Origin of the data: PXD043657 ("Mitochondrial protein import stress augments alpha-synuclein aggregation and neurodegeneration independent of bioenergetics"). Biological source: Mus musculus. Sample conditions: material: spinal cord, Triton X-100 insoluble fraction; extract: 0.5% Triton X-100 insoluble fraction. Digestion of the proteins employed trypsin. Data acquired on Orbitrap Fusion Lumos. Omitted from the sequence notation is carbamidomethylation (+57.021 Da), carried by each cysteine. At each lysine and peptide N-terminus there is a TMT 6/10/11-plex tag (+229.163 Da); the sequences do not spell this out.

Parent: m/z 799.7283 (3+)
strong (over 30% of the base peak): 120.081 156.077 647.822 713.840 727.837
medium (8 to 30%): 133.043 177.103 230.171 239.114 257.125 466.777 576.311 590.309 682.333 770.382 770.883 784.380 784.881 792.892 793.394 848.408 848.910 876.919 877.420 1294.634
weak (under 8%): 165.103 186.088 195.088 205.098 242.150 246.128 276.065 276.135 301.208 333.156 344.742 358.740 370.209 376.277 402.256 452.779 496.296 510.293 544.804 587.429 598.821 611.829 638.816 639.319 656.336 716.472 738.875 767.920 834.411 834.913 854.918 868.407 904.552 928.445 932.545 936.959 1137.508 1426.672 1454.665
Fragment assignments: 156.08 is y1 | 257.13 is y2 | 370.21 is y3 | 587.43 is b1 | 716.47 is b2 | 358.74 is b2(2+) | 402.26 is b3(2+) | 932.55 is b4 | 466.78 is b4(2+) | 510.29 is b5(2+) | 590.31 is b6(2+) | 1294.63 is b7 | 647.82 is b7(2+) | 1454.67 is b8 | 727.84 is b8(2+) | 784.38 is b9(2+) | 848.41 is b10(2+) | 876.92 is b11(2+) | 239.11 is y2-18 | 638.82 is b7-18(2+) | 868.41 is b11-17(2+) | 904.55 is a4 | 1426.67 is a8 | 177.10 is internal GF-28 | 186.09 is internal QG | 205.10 is internal GF | 242.15 is internal LQ | 276.07 is internal CD | 276.14 is internal FQ | 333.16 is internal QGF | 120.08 is imm(F) | 133.04 is imm(C(cam)) | 230.17 is whole tag | 639.32 is b7-18(2+) M+1 | 784.88 is b9(2+) M+1 | 848.91 is b10(2+) M+1 | 877.42 is b11(2+) M+1
First choice: KESESCDCLQGFQLTH (99%)
PTMs: only the fixed ones | Monoisotopic mass: 2396.1506 Da | Share of listed intensity explained: 73% | Bond coverage: 14 of 15 | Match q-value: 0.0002 | Measured neutral mass: 2396.163 Da | Peptide ends: one end was not made by the enzyme